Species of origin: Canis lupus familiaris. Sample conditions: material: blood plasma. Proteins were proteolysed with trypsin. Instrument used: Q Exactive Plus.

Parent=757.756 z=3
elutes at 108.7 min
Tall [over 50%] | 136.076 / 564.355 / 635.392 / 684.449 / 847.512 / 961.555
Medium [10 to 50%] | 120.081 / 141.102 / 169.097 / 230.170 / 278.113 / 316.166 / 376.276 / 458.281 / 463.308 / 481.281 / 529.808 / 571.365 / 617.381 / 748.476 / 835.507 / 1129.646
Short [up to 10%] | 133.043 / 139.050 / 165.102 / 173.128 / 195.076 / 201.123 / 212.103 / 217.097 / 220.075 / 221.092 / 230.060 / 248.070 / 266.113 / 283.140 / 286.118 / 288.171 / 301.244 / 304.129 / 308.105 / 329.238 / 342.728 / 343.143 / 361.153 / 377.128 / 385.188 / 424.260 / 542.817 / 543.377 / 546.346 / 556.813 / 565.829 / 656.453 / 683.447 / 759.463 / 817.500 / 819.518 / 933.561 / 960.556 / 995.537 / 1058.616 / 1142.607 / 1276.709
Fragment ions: 376.28 -> y(1); 463.31 -> y(2); 564.36 -> y(3); 635.39 -> y(4); 748.48 -> y(5); 835.51 -> y(6); 995.54 -> y(7); 1142.61 -> y(8); 329.24 -> b(1); 458.28 -> b(2); 571.37 -> b(3); 684.45 -> b(4); 847.51 -> b(5); 961.56 -> b(6); 1058.62 -> b(7); 1129.65 -> b(8); 1276.71 -> b(9); 546.35 -> y(3)-H2O; 617.38 -> y(4)-H2O; 817.50 -> y(6)-H2O; 301.24 -> a(1); 656.45 -> a(4); 819.52 -> a(5); 933.56 -> a(6); 141.10 -> PA-CO internal; 169.10 -> PA internal; 173.13 -> SL-CO internal; 201.12 -> SL internal; 212.10 -> NP internal; 220.08 -> C(cam)S-CO internal; 230.06 -> C(cam)S-H2O internal; 248.07 -> C(cam)S internal; 278.11 -> YN internal; 283.14 -> NPA internal; 308.11 -> FC(cam) internal; 316.17 -> PAF internal; 343.14 -> C(cam)SL-H2O internal; 361.15 -> C(cam)SL internal; 120.08 -> F immonium; 133.04 -> C(cam) immonium; 136.08 -> Y immonium; 230.17 -> intact tag
Peptide call: (tmt)-VELLYNPAFC(cam)SLATSK(tmt)
Confidence: 99%
Elemental formula: C98[13C]8H169N21[15N]2O29S
Monoisotopic mass: 2270.2386 Da
Backbone bonds with an ion: 15 of 15
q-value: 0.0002
Protein: Complement C3 (C3, A0A8C0NYP3)
Taxon: Canis lupus
Order not shown by the fragments: none